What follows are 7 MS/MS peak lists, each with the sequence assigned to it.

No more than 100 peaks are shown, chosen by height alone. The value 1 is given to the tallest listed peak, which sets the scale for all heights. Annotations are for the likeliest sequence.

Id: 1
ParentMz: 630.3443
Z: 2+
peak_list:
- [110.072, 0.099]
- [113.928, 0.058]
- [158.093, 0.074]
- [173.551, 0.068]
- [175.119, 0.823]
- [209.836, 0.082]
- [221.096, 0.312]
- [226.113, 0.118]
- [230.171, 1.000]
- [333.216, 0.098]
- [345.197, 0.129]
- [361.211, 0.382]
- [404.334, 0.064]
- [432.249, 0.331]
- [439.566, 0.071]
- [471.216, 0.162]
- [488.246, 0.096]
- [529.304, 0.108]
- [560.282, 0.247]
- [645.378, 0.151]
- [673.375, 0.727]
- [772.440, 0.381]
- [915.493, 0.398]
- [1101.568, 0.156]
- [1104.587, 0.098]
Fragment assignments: [(175.12, "y_1"), (488.25, "y_4"), (915.49, "y_9"), (345.20, "b_1"), (560.28, "b_4"), (673.38, "b_5"), (772.44, "b_6"), (158.09, "y_1-NH3"), (471.22, "y_4-NH3"), (645.38, "a_5"), (230.17, "whole tag")]
Putative peptide: [TMT6plex]-DGTGLVPSER
P(correct): 0.99
Other possibilities: none found
PTMs: a TMT 6/10/11-plex tag on the N-terminus
Bonds covered: 5 of 9

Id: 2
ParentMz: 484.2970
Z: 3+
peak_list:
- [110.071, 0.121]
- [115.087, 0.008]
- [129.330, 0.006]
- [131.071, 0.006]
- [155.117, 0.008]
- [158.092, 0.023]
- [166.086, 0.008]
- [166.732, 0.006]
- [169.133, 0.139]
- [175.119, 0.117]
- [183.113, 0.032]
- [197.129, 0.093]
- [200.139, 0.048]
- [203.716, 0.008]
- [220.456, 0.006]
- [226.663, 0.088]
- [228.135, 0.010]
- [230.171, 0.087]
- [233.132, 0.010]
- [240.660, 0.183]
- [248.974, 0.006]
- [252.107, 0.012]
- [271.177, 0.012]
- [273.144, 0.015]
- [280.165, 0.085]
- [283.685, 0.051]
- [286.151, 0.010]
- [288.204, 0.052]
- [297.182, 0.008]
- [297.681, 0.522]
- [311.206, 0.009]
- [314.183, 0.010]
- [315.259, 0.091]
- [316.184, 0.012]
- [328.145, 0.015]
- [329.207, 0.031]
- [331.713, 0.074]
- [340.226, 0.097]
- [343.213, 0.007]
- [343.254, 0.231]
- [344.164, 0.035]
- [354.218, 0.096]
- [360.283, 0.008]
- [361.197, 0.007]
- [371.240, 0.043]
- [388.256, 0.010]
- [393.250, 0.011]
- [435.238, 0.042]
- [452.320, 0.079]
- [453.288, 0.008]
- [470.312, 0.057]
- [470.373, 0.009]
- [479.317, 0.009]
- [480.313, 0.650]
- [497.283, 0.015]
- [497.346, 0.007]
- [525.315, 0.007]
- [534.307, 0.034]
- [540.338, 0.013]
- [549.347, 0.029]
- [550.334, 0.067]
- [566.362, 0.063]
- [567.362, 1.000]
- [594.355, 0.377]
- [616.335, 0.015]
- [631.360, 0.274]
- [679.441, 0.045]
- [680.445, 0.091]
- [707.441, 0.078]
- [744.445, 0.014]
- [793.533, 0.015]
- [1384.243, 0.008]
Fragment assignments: [(175.12, "y_1"), (288.20, "y_2"), (435.24, "y_3"), (534.31, "y_4"), (631.36, "y_5"), (316.18, "y_5²⁺"), (744.45, "y_6"), (343.25, "b_1"), (480.31, "b_2"), (240.66, "b_2²⁺"), (594.36, "b_3"), (297.68, "b_3²⁺"), (707.44, "b_4"), (158.09, "y_1-NH3"), (271.18, "y_2-NH3"), (371.24, "y_3-CH4SO"), (470.31, "y_4-CH4SO"), (567.36, "y_5-CH4SO"), (680.45, "y_6-CH4SO"), (793.53, "y_7-CH4SO"), (315.26, "a_1"), (452.32, "a_2"), (566.36, "a_3"), (679.44, "a_4"), (169.13, "int. PV-CO"), (197.13, "int. PV"), (200.14, "int. NL-CO"), (228.14, "int. NL"), (252.11, "int. HN"), (344.16, "int. PVM[Oxidation]"), (110.07, "immonium H"), (230.17, "whole tag")]
Putative peptide: [TMT6plex]-IHNLIPVM[Oxidation]LR
P(correct): 0.99
Other possibilities: none found
PTMs: a TMT 6/10/11-plex tag on the N-terminus and oxidation on M8
Bonds covered: 9 of 9

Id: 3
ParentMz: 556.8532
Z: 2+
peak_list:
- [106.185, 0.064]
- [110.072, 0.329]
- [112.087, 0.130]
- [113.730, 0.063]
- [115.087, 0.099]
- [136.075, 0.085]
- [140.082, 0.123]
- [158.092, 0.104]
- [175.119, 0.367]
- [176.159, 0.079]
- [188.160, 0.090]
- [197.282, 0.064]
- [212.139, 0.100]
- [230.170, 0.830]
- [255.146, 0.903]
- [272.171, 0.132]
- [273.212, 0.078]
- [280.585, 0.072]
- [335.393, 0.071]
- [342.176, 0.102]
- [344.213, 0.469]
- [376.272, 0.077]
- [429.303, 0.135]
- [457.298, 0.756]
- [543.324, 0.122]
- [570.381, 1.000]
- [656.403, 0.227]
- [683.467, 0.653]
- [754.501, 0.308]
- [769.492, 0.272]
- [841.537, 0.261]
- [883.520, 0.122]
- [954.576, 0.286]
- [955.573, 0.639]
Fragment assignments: [(175.12, "y_1"), (272.17, "y_2"), (543.32, "y_5"), (656.40, "y_6"), (769.49, "y_7"), (344.21, "b_1"), (457.30, "b_2"), (570.38, "b_3"), (683.47, "b_4"), (754.50, "b_5"), (841.54, "b_6"), (158.09, "y_1-NH3"), (255.15, "y_2-NH3"), (342.18, "y_3-NH3"), (429.30, "a_2"), (112.09, "immonium R-NH3"), (230.17, "whole tag")]
Putative peptide: [TMT6plex]-NLLLASPR
P(correct): 0.99
Other possibilities: none found
PTMs: a TMT 6/10/11-plex tag on the N-terminus
Bonds covered: 7 of 7

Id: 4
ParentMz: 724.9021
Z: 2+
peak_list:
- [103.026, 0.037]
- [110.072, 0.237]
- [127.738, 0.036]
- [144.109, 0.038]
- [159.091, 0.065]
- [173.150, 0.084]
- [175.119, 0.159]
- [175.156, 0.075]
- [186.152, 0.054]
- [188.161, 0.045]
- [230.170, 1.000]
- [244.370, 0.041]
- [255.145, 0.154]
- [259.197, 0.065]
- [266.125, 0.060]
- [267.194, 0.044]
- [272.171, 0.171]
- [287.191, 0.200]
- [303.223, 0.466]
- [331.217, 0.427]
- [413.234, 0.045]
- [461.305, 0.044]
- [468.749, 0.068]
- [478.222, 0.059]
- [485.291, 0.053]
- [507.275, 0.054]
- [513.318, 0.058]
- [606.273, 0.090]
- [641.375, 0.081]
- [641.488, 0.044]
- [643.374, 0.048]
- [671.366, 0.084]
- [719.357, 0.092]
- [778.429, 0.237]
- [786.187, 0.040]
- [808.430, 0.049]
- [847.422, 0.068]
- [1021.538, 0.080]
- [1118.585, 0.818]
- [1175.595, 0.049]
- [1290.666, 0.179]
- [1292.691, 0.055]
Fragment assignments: [(175.12, "y_1"), (272.17, "y_2"), (513.32, "y_4"), (641.38, "y_5"), (778.43, "y_6"), (1021.54, "y_8"), (1118.59, "y_9"), (331.22, "b_1"), (485.29, "b_3"), (671.37, "b_4"), (808.43, "b_5"), (468.75, "b_6²⁺"), (255.15, "y_2-NH3"), (303.22, "a_1"), (643.37, "a_4"), (266.13, "int. HQ"), (478.22, "int. PGWH"), (110.07, "immonium H"), (159.09, "immonium W"), (230.17, "whole tag")]
Putative peptide: [TMT6plex]-TPGWHQLQPR
P(correct): 0.99
Other possibilities: none found
PTMs: a TMT 6/10/11-plex tag on the N-terminus
Bonds covered: 8 of 9

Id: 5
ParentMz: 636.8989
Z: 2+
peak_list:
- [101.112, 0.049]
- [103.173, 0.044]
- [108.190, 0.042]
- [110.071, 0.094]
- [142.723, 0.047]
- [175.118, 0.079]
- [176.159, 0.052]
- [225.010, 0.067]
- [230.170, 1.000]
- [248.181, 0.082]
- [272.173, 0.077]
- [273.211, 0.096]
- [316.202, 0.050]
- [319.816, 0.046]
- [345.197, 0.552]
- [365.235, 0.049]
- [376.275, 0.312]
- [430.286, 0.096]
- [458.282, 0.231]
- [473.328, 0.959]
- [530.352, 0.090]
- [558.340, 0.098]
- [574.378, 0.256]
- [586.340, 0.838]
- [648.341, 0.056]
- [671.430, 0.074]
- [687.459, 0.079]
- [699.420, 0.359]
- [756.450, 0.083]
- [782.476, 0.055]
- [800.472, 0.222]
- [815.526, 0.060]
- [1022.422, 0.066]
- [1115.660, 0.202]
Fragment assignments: [(376.28, "y_1"), (473.33, "y_2"), (574.38, "y_3"), (687.46, "y_4"), (815.53, "y_5"), (345.20, "b_1"), (458.28, "b_2"), (586.34, "b_3"), (699.42, "b_4"), (800.47, "b_5"), (430.29, "a_2"), (558.34, "a_3"), (671.43, "a_4"), (230.17, "whole tag")]
Putative peptide: [TMT6plex]-DLQITPK[TMT6plex]
P(correct): 0.99
Other possibilities: none found
PTMs: a TMT 6/10/11-plex tag on the N-terminus and a TMT 6/10/11-plex tag on K7
Bonds covered: 6 of 6

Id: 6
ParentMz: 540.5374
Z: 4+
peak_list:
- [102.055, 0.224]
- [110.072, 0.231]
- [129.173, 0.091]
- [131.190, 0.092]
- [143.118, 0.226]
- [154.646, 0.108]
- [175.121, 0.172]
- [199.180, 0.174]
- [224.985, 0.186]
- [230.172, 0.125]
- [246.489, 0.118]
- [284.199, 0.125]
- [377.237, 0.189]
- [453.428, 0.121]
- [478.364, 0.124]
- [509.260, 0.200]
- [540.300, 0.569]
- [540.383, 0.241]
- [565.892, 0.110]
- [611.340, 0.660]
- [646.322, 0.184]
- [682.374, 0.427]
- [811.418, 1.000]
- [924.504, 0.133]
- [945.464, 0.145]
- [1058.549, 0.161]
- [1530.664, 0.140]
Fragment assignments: [(175.12, "y_1"), (377.24, "b_1"), (611.34, "b_3"), (682.37, "b_4"), (811.42, "b_5"), (924.50, "b_6"), (509.26, "y_4-CH4SO"), (945.46, "y_8-CH4SO"), (1058.55, "y_9-CH4SO"), (284.20, "int. ILG"), (102.06, "immonium E"), (110.07, "immonium H"), (230.17, "whole tag")]
Putative peptide: [TMT6plex]-FYAAEIILGLEHM[Oxidation]HNR
P(correct): 0.90
Other possibilities: none found
PTMs: a TMT 6/10/11-plex tag on the N-terminus and oxidation on M13
Bonds covered: 6 of 15

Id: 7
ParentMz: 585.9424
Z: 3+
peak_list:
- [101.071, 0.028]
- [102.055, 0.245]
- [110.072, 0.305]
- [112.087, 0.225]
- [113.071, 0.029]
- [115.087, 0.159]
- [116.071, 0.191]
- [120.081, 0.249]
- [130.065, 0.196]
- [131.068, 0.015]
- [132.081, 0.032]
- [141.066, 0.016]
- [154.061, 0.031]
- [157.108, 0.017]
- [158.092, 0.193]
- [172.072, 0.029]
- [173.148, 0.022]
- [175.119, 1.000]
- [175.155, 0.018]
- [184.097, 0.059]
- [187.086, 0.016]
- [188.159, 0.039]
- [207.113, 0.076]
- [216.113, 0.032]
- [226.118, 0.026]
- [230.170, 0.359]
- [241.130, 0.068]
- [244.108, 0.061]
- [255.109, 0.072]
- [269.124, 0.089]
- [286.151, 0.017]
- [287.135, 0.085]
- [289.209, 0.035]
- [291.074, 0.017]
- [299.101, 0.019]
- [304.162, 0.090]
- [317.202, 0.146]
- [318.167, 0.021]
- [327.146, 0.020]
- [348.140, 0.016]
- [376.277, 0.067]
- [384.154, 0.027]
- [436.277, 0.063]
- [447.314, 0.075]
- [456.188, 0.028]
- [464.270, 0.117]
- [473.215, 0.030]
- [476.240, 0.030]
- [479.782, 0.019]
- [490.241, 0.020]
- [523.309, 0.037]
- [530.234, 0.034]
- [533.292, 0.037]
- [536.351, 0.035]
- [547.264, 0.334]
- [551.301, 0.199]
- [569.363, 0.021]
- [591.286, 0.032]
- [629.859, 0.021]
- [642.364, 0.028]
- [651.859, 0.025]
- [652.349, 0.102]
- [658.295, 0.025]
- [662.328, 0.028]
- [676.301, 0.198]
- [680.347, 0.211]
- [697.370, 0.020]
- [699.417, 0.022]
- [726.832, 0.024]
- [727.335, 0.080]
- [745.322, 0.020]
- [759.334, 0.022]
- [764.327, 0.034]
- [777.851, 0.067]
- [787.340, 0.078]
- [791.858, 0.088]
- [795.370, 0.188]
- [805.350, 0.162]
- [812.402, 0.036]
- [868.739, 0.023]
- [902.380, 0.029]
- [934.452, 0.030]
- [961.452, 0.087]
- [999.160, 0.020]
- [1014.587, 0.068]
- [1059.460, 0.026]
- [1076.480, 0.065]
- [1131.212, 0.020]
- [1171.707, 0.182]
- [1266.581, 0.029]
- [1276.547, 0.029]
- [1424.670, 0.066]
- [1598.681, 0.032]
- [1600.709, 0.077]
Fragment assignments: [(175.12, "y_1"), (304.16, "y_2"), (490.24, "y_3"), (547.26, "y_4"), (676.30, "y_5"), (805.35, "y_6"), (961.45, "y_7"), (1076.48, "y_8"), (317.20, "b_1"), (464.27, "b_2"), (551.30, "b_3"), (680.35, "b_4"), (795.37, "b_5"), (476.24, "b_6²⁺"), (1266.58, "b_9"), (726.83, "b_10²⁺"), (157.11, "y_1-H2O"), (158.09, "y_1-NH3"), (286.15, "y_2-H2O"), (287.14, "y_2-NH3"), (473.22, "y_3-NH3"), (530.23, "y_4-NH3"), (658.30, "y_5-H2O"), (787.34, "y_6-H2O"), (1059.46, "y_8-NH3"), (533.29, "b_3-H2O"), (662.33, "b_4-H2O"), (934.45, "b_6-NH3"), (289.21, "a_1"), (436.28, "a_2"), (523.31, "a_3"), (652.35, "a_4"), (216.11, "int. GW-CO"), (244.11, "int. GW"), (102.06, "immonium E"), (112.09, "immonium R-NH3"), (120.08, "immonium F"), (230.17, "whole tag")]
Putative peptide: [TMT6plex]-SFSEDREEGWER
P(correct): 0.99
Other possibilities: none found
PTMs: a TMT 6/10/11-plex tag on the N-terminus
Bonds covered: 11 of 11

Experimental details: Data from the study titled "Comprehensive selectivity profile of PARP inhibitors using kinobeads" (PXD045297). The origin of the sample is Homo sapiens. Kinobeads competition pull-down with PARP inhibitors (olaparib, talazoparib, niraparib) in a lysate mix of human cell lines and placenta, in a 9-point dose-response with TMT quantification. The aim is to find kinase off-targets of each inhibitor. Enzyme: trypsin.